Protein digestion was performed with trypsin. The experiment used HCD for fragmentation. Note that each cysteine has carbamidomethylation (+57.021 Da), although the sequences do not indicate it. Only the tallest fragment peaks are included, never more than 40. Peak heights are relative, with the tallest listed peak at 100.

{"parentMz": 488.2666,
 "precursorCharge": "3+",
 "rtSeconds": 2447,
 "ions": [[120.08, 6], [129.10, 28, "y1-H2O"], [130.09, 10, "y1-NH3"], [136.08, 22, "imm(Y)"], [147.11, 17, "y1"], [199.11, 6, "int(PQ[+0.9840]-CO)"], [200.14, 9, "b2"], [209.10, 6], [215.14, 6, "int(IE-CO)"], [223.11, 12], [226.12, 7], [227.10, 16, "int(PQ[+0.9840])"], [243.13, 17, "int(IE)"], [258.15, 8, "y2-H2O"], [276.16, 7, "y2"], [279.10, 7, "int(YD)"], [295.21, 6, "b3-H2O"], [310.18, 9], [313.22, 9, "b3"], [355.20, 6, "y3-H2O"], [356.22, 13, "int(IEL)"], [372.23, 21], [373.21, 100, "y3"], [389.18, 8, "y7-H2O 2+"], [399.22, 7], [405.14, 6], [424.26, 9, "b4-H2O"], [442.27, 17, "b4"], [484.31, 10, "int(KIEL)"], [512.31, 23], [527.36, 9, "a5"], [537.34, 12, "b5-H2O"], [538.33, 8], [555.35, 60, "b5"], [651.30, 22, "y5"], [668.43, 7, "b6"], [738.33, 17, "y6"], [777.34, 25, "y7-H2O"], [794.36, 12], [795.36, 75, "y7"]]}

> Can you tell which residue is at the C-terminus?
That is lysine (K).

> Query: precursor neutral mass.
Applying (m/z − 1.00728) × 3 yields 1461.778 Da.

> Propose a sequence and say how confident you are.
AKIELLGSYDPQ[+0.9840]K, 99%